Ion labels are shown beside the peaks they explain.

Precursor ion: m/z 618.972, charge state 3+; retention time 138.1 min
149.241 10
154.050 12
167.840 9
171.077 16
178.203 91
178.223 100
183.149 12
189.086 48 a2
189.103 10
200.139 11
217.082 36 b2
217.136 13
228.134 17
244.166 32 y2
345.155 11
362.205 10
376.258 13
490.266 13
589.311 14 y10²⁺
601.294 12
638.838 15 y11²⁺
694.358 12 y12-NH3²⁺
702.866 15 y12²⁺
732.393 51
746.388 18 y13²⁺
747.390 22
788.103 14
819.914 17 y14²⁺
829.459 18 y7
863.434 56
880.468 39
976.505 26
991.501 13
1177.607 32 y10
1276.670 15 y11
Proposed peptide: SEFSQVSNFFTHSLPK (90%)
PTMs: none
Calculated monoisotopic mass: 1853.8948 Da
Intensity explained: 32%
Bonds covered: 7 of 15
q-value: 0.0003
Protein match: Histidine-rich glycoprotein (EGK_11809, G7MJ28)
Organism: Macaca mulatta
Probable co-eluting peptide: FNKPFVFLMIEQNTK, charge 3, m/z 619.33; its peaks: 362.21 y3, 490.27 y4, 732.39 y6, 863.43 y7, 880.47 b7

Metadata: Origin (species): Macaca mulatta. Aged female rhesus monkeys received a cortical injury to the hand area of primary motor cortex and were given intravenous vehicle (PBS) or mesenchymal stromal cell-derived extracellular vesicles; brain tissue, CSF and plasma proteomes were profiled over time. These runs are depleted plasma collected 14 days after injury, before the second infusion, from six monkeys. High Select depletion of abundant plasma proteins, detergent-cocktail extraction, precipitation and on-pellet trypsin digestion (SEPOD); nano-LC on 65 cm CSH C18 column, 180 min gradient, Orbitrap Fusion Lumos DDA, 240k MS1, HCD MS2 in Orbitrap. Sample conditions: material: depleted plasma; health: cortical injury of primary motor cortex; time: 14 days after injury (before second infusion). Protease: trypsin. How were the spectra acquired? On Orbitrap Fusion Lumos, using HCD.